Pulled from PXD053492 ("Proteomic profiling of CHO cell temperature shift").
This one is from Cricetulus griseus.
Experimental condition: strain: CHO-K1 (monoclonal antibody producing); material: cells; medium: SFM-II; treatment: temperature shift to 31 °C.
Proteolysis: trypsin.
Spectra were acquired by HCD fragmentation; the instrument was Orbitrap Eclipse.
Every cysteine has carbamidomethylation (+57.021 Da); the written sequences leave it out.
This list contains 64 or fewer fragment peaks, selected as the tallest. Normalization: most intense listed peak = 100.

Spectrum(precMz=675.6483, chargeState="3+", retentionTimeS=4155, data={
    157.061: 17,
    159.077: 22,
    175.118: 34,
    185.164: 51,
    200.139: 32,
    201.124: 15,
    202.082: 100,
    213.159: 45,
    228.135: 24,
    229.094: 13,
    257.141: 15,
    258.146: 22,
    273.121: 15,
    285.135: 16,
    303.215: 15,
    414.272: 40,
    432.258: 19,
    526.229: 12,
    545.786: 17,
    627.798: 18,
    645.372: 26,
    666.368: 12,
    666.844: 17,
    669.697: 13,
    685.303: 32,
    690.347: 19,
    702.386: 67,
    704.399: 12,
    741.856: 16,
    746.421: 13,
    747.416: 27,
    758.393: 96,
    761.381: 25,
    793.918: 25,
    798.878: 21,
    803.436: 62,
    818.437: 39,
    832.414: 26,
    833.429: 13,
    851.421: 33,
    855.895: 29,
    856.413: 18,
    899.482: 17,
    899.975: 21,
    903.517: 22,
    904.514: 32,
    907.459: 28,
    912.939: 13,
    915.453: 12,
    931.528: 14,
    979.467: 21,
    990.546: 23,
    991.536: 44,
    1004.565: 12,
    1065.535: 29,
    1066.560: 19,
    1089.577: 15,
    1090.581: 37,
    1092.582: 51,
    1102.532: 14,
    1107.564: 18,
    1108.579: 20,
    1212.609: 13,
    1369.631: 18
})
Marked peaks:
175.118	y1
303.215	y2
432.258	y3
690.347	y5
761.381	y6
832.414	y7
979.467	y8
627.798	y10 2+
1369.631	y11
685.303	y11 2+
741.856	y12 2+
798.878	y13 2+
855.895	y14 2+
202.082	b2
915.453	y8-CH4SO
526.229	b5-NH3
Rank 1: SNLNNIDFQM[+15.9949]AAEEEKR
Reliability: 0.99
Other contenders: -
Formula: C83H133N25O32S; Monoisotopic mass: 2023.9269 Da; Intensity explained: 25%; Backbone bonds with an ion: 13 of 16; Residues whose order the peaks leave open: S1-N2, F8-Q9